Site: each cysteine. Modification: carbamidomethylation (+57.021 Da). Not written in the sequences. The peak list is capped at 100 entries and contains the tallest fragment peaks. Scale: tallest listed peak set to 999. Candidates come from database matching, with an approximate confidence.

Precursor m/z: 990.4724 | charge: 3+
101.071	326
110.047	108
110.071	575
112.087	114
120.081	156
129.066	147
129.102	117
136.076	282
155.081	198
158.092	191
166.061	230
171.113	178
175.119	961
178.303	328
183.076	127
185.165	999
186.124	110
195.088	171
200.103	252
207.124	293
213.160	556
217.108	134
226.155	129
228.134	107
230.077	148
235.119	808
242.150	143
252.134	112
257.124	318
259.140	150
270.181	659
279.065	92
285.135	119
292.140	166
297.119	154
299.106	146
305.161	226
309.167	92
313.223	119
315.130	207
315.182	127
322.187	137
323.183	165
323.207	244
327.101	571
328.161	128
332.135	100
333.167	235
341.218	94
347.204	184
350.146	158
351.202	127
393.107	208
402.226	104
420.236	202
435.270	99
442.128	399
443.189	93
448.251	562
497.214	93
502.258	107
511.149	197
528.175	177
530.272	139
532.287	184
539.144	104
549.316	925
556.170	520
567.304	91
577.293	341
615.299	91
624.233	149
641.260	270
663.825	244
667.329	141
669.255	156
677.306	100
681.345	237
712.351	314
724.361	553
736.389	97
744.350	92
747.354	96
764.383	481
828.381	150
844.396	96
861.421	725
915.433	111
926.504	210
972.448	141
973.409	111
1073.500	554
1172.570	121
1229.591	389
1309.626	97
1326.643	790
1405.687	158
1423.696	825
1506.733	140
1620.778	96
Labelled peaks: 175.119 -> y1 +R | 347.204 -> y3 +AT | 448.251 -> y4 +T | 577.293 -> y5 +E | 724.361 -> y6 +F | 861.421 -> y7 +H | 744.350 -> y13 2+ | 213.160 -> b2 +VL | 270.181 -> b3 +G | 341.218 -> b4 +A | 158.092 -> y1-NH3 | 259.140 -> y2-NH3 | 844.396 -> y7-NH3 | 972.448 -> y8-H2O | 1073.500 -> y9-CH4SO | 1172.570 -> y10-CH4SO | 1229.591 -> y11-CH4SO | 1326.643 -> y12-CH4SO | 1423.696 -> y13-CH4SO | 712.351 -> y13-CH4SO 2+ | 323.207 -> b4-H2O | 185.165 -> a2 | 313.223 -> a4 | 242.150 -> internal LGA | 252.134 -> internal PPG | 257.124 -> internal GAQ | 292.140 -> internal PHG | 315.130 -> internal QAD | 323.183 -> internal HGK | 328.161 -> internal GAQA | 350.146 -> internal DPH | 351.202 -> internal PPGV | 420.236 -> internal PHGK | 567.304 -> internal PHGKF | 681.345 -> internal PHGKFN | 101.071 -> imm(Q) | 110.071 -> imm(H) | 112.087 -> imm(R-NH3) | 120.081 -> imm(F)
Sequences that fit: {"VLGAQADPHGKFNM[+15.9949]PPGVM[+15.9949]EHFETATR": 0.90}
Modifications: oxidation on M14 and oxidation on M19
Monoisotopic mass: 2968.3960 Da
Mass error: -0.2 ppm
Bond coverage: 10 of 26
Measured neutral mass: 2968.395 Da
Order not shown by the fragments: V1-L2, Q5-M14, P15-E20, A25-T26

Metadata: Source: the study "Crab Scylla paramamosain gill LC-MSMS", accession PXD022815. In terms of species, the sample is from Scylla paramamosain. Digestion was done with trypsin. Measured on Orbitrap Fusion Lumos (HCD).